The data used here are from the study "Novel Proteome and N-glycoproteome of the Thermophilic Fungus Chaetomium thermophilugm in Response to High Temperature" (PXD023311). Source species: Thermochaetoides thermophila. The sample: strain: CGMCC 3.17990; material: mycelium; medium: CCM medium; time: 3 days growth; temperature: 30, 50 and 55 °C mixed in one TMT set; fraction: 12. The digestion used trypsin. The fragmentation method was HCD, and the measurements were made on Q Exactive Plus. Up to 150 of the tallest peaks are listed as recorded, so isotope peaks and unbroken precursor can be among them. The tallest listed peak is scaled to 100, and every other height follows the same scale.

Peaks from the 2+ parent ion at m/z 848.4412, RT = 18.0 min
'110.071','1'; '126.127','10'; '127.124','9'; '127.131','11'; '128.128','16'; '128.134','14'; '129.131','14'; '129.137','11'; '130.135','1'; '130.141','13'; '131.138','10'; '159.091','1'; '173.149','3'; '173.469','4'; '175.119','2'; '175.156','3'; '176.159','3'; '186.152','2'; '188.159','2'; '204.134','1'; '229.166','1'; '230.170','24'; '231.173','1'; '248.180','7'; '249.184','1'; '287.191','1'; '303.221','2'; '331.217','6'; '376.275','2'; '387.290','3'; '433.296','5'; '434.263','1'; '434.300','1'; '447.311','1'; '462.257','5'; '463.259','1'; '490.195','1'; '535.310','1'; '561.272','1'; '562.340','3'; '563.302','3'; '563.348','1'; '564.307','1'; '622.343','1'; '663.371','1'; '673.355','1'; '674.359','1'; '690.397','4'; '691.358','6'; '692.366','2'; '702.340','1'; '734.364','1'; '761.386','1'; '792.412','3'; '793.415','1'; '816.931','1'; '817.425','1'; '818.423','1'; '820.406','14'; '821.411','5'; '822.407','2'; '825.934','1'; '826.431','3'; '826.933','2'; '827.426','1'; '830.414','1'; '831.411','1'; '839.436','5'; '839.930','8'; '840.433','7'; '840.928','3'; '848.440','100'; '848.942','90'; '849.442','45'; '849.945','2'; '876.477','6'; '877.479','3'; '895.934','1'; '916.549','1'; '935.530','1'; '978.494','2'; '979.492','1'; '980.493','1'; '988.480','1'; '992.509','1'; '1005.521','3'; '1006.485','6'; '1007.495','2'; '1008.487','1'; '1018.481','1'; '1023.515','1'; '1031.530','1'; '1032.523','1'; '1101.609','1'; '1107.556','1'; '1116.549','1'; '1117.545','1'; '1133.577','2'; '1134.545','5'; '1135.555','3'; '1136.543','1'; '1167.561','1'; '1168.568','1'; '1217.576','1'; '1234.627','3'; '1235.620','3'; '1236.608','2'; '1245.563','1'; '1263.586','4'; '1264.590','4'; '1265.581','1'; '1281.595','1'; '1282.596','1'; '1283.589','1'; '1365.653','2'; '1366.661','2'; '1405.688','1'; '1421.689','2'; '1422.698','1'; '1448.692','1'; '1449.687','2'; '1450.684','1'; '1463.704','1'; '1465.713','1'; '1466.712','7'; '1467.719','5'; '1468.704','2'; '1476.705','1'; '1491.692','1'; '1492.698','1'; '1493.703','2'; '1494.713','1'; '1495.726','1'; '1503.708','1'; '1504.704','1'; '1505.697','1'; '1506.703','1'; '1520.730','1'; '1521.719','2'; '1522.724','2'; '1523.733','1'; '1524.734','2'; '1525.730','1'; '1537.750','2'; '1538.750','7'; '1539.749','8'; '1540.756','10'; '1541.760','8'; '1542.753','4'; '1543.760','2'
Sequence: [+229.1629]-TMTQEWQE[+57.0215]K[+229.1629]
How sure: strong, 90%
Mods: a TMT 6/10/11-plex tag on the N-terminus, carbamidomethylation on E8 and a TMT 6/10/11-plex tag on K9; Calculated monoisotopic mass: 1694.8704 Da; Precursor error: -1.5 ppm; Explained intensity: 74%; Bonds covered: 8 of 8; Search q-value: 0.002
Assignments: 376.275 -> y1; 562.340 -> y2; 690.397 -> y3; 876.477 -> y4; 1005.521 -> y5; 1133.577 -> y6; 1234.627 -> y7; 1365.653 -> y8; 331.217 -> b1; 462.257 -> b2; 563.302 -> b3; 691.358 -> b4; 820.406 -> b5; 1006.485 -> b6; 1134.545 -> b7; 673.355 -> b4-H2O; 988.480 -> b6-H2O; 303.221 -> a1; 434.263 -> a2; 535.310 -> a3; 663.371 -> a4; 792.412 -> a5; 978.494 -> a6; 839.436 -> precursor-H2O 2+; 839.930 -> precursor-NH3 2+; 848.440 -> precursor 2+; 490.195 -> int. MTQE; 159.091 -> immonium W; 230.170 -> tag ion; 126.127 -> tag reporter; 127.124 -> tag reporter; 127.131 -> tag reporter; 128.128 -> tag reporter; 128.134 -> tag reporter; 129.131 -> tag reporter; 129.137 -> tag reporter; 130.135 -> tag reporter; 130.141 -> tag reporter; 131.138 -> tag reporter; 231.173 -> tag ion M+1; 463.259 -> b2 M+1; 563.348 -> y2 M+1; 564.307 -> b3 M+1; 692.366 -> b4 M+1; 793.415 -> a5 M+1; 821.411 -> b5 M+1; 840.433 -> precursor-NH3 2+ M+1; 840.928 -> precursor-NH3 2+ M+2; 848.942 -> precursor 2+ M+1; 849.442 -> precursor 2+ M+2; 849.945 -> precursor 2+ M+3; 877.479 -> y4 M+1; 979.492 -> a6 M+1; 980.493 -> a6 M+2; 1007.495 -> b6 M+1; 1135.555 -> b7 M+1; 1235.620 -> y7 M+1; 1366.661 -> y8 M+1